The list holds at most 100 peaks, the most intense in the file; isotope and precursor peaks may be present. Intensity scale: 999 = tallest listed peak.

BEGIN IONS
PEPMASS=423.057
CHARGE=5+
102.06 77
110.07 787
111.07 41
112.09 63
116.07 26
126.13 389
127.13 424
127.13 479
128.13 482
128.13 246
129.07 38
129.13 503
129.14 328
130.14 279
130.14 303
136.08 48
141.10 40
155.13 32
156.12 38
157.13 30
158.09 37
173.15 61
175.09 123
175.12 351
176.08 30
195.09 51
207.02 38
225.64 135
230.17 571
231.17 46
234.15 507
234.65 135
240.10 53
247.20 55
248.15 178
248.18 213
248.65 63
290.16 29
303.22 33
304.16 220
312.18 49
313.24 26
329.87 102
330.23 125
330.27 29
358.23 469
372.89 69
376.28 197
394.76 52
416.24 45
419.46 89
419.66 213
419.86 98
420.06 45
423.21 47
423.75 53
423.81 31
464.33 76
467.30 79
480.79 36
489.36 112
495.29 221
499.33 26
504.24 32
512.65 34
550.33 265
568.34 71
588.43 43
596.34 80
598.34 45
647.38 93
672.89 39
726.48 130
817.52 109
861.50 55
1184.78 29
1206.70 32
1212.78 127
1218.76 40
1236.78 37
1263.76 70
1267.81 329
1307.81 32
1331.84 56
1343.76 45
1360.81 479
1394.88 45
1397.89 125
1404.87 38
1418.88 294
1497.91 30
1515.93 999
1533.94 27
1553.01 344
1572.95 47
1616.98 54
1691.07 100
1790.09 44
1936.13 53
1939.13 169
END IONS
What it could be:
* [TMT6plex]-QHTPSLK[TMT6plex]K[TMT6plex]AEER, very high, 99%
Mods: a TMT 6/10/11-plex tag on the N-terminus, a TMT 6/10/11-plex tag on K7 and a TMT 6/10/11-plex tag on K8 | Formula: C84[13C]12H162N23[15N]3O26 | Calculated mass: 2110.2467 Da | Intensity explained: 62% | Bond coverage: 10 of 11 | Protein: Wnt inhibitory factor 1 (WIF1, Q9Y5W5) | Species: Homo sapiens | Precursor neutral mass: 2110.249 Da
Assignments: 102.06 -> immonium E, 110.07 -> immonium H, 111.07 -> immonium H M+1, 112.09 -> immonium R-NH3, 126.13 -> reporter ion, 127.13 -> reporter ion, 127.13 -> reporter ion, 128.13 -> reporter ion, 128.13 -> reporter ion, 129.13 -> reporter ion, 129.14 -> reporter ion, 130.14 -> reporter ion, 130.14 -> reporter ion, 158.09 -> y1-NH3, 175.12 -> y1, 230.17 -> cleaved tag, 231.17 -> cleaved tag M+1, 248.15 -> b2^2, 248.65 -> b2^2 M+1, 290.16 -> b3-NH3^2, 304.16 -> y2, 330.23 -> a1, 358.23 -> b1, 419.46 -> precursor-H2O^5, 419.66 -> precursor-NH3^5, 419.86 -> precursor-NH3^5 M+1, 420.06 -> precursor-NH3^5 M+2, 467.30 -> a2, 495.29 -> b2, 504.24 -> y4, 568.34 -> a3, 596.34 -> b3, 861.50 -> y5, 1218.76 -> y6, 1331.84 -> y7, 1418.88 -> y8, 1497.91 -> y9-H2O, 1515.93 -> y9, 1616.98 -> y10, 1790.09 -> b10-H2O

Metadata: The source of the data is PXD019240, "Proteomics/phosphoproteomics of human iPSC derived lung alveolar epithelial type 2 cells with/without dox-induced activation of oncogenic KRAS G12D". The specimen is from Homo sapiens. Recorded for this sample: strain: iPSC line with NKX2-1 GFP and SFTPC tdTomato reporters; material: iPSC-derived alveolar epithelial type 2 cells; genotype: doxycycline-inducible KRAS G12D in AAVS1; extract: whole proteome; tmt mix: doxycycline vs vehicle. Enzyme: trypsin. Instrument for these spectra: Q Exactive HF-X. Note that fragments of known charge are reported as if singly charged.